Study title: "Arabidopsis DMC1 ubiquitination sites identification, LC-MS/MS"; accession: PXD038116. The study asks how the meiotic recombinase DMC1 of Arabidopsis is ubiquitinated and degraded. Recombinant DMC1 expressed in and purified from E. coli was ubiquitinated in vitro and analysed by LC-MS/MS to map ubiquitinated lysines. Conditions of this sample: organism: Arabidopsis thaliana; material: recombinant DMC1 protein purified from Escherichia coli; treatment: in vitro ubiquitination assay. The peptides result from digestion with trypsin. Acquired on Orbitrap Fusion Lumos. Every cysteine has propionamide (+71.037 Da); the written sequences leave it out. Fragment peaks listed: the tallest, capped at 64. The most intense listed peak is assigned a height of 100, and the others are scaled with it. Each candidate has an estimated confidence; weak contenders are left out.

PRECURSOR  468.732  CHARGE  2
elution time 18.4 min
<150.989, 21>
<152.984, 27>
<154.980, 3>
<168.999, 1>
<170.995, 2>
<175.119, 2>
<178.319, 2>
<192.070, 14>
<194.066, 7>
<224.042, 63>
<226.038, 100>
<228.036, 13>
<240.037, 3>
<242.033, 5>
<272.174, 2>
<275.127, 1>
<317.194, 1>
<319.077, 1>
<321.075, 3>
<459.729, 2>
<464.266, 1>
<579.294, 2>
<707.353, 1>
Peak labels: y1 +R 175.12, y3 +AA 317.19, y4 +F 464.27, y5 +D 579.29, y6 +Q 707.35, p-H2O(2+) 459.73
Assignment: QTQDFAAR
Probability correct: 0.90
Mods: none
Explained intensity: 3%
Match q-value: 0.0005
Residues the ladder does not order: Q1-T2